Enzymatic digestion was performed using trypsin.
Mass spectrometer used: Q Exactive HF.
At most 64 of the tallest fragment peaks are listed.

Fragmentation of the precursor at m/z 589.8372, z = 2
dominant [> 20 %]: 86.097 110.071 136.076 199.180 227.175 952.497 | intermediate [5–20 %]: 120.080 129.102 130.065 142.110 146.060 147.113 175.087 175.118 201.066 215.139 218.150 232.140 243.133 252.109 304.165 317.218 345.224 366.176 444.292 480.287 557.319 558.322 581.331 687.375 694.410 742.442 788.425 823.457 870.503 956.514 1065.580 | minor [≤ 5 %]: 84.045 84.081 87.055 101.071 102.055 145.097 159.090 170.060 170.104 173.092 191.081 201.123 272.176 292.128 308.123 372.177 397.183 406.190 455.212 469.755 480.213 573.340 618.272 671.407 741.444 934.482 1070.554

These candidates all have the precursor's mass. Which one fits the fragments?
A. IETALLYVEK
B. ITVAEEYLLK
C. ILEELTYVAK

ILEELTYVAK, labeled C.

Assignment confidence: 99%
Peaks accounted for:
84.05,imm. E-H2O
84.08,imm. K-NH3
86.10,imm. L/I
102.06,imm. E
129.10,y1-H2O
136.08,imm. Y
147.11,y1
199.18,a2
201.12,y2-NH3
215.14,int LT
218.15,y2
227.18,b2
243.13,int LE
317.22,y3
372.18,int LEE
480.29,y4
581.33,y5
694.41,y6
823.46,y7
934.48,y8-H2O
952.50,y8
1065.58,y9